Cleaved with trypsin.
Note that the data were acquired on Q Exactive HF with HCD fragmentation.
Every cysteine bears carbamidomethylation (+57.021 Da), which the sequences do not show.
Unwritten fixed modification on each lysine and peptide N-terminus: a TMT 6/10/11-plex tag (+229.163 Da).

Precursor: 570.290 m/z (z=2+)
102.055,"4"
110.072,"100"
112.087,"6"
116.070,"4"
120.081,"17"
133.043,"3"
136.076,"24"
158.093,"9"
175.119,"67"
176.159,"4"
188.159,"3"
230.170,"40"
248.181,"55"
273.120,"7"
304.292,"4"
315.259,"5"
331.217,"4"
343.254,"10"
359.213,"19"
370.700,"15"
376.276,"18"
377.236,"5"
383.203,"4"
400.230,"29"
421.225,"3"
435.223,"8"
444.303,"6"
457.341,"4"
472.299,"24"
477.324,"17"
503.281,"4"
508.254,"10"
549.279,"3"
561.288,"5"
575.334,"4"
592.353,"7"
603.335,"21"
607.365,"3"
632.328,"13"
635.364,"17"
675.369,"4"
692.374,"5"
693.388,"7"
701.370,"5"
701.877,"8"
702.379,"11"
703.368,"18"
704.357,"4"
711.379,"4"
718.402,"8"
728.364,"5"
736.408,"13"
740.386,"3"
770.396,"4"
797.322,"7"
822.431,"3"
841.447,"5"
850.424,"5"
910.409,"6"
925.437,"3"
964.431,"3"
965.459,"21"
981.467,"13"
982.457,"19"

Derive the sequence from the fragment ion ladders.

In neutral form, the 2+ precursor at m/z 570.290 has a mass of 1138.565 Da.

The y series goes from the C-terminus, and its starting value is water plus a proton (19.018):
y1 175.119: +156.101 = R
y 508.254: +333.135 = possibly F + W (order not shown)
y 797.322: +289.068 = possibly C(+57.02) + E (order not shown)
From the final y ion to the full peptide (MH+): 342.25 = L/I with the terminal +229.16

Series: b; read from: N-terminus; start: a proton (1.007):
b1 343.254: +342.247 = L/I with the terminal +229.16
b2 503.281: +160.027 = C(+57.02)
b3 632.328: +129.047 = E
b4 703.368: +71.040 = A
b5 850.424: +147.056 = F
b6 965.459: +115.035 = D
Last b ion to whole peptide (MH+, less water): 156.10 = R

Calculated mass 1138.564 Da; matched peptide LCEAFDR. The masses do not tell L from I, so that choice is not read from the ladders.

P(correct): 99%
What each peak is: 175.119 -> y1, 508.254 -> y4, 797.322 -> y6, 343.254 -> b1, 503.281 -> b2, 632.328 -> b3, 703.368 -> b4, 850.424 -> b5, 965.459 -> b6, 158.093 -> y1-NH3, 273.120 -> y2-NH3, 315.259 -> a1, 675.369 -> a4, 561.288 -> precursor-H2O 2+, 102.055 -> imm E, 112.087 -> imm R-NH3, 120.081 -> imm F, 133.043 -> imm C(cam), 230.170 -> whole tag
Likely interfering peptide: FPEHELNVDPQR (3+), giving 400.230 -> y3, 603.335 -> b3, 728.364 -> y6, 841.447 -> y7